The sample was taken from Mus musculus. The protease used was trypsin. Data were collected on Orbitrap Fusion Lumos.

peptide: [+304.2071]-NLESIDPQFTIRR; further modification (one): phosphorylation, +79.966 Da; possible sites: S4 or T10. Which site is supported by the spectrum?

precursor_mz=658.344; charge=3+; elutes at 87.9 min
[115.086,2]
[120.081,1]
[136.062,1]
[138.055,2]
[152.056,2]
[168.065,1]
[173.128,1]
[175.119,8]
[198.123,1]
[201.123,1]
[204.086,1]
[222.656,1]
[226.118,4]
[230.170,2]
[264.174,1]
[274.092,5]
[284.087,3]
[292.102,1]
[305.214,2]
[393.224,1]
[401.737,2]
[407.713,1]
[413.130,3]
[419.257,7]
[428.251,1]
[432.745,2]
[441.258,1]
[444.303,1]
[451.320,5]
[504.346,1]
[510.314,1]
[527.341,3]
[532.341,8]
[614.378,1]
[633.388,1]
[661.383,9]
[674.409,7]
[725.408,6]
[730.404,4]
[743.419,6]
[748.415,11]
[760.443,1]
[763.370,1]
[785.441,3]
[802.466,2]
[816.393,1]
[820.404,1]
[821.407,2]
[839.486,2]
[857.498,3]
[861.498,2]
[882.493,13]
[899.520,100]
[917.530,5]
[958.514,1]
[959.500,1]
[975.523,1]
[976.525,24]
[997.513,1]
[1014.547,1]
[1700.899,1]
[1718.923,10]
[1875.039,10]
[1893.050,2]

Fits T10, not S4: b4 at 748.415, b5 at 861.498 and b6 at 976.525. The modified residue is T10: [+304.2071]-NLESIDPQFT[+79.9663]IRR.

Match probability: 99%
Fragment matches: imm. F = 120.081 | SI-CO internal = 173.128 | y1 = 175.119 | PQ-CO internal = 198.123 | SI internal = 201.123 | y3++ = 222.656 | PQ internal = 226.118 | y4-H3PO4++ = 264.174 | tag ion = 305.214 | y6-H3PO4++ = 401.737 | b1 = 419.257 | y3 = 444.303 | a2 = 504.346 | y4-H3PO4 = 527.341 | b2 = 532.341 | a3 = 633.388 | b3 = 661.383 | y5-H3PO4 = 674.409 | b4-H2O = 730.404 | b4 = 748.415 | y6-H3PO4 = 802.466 | b5 = 861.498 | y7-H3PO4 = 899.520 | b6-H2O = 958.514 | b6-NH3 = 959.500 | b6 = 976.525 | y8-H3PO4 = 1014.547